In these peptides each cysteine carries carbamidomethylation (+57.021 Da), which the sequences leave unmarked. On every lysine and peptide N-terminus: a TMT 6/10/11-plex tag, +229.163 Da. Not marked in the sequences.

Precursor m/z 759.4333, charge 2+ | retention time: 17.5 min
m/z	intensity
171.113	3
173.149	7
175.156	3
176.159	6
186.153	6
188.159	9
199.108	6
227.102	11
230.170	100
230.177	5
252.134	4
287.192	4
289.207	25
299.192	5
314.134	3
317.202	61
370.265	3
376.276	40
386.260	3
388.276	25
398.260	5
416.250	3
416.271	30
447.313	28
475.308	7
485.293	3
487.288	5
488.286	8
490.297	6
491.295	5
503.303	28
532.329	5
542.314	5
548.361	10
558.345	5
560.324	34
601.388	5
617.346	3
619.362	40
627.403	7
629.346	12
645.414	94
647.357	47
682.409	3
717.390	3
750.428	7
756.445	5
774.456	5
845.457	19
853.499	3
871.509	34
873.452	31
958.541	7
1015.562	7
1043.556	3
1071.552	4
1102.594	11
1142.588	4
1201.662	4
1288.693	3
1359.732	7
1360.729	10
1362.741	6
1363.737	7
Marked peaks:
ion	m/z
y1	376.28
y2	447.31
y3	548.36
y4	645.41
y5	774.46
y6	871.51
y7	958.54
y8	1015.56
y9	1102.59
y10	1201.66
b1	317.20
b2	416.27
b3	503.30
b4	560.32
b5	647.36
b7	873.45
b9	1071.55
b10	1142.59
y4-H2O	627.40
y5-H2O	756.45
y6-H2O	853.50
b2-H2O	398.26
b3-H2O	485.29
b4-H2O	542.31
b5-H2O	629.35
a1	289.21
a2	388.28
a3	475.31
a4	532.33
a5	619.36
a7	845.46
a9	1043.56
parent-H2O++	750.43
int PT-CO	171.11
int PT	199.11
int PE	227.10
int SPE	314.13
tag ion	230.17
Ranking:
* SVSGSPEPTAK	very strong
Modifications: only the fixed ones; Elemental formula: C60[13C]8H114N14[15N]2O22; Calculated monoisotopic mass: 1516.8503 Da; Precursor error: +1.2 ppm; Share of listed intensity explained: 85%; Organism: Rattus norvegicus; Observed mass: 1516.852 Da

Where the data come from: The sample material stems from Rattus norvegicus. Sample details: material: whole brain. Proteolysis: trypsin. For these measurements the instrument was Orbitrap Fusion and fragmentation was done by HCD.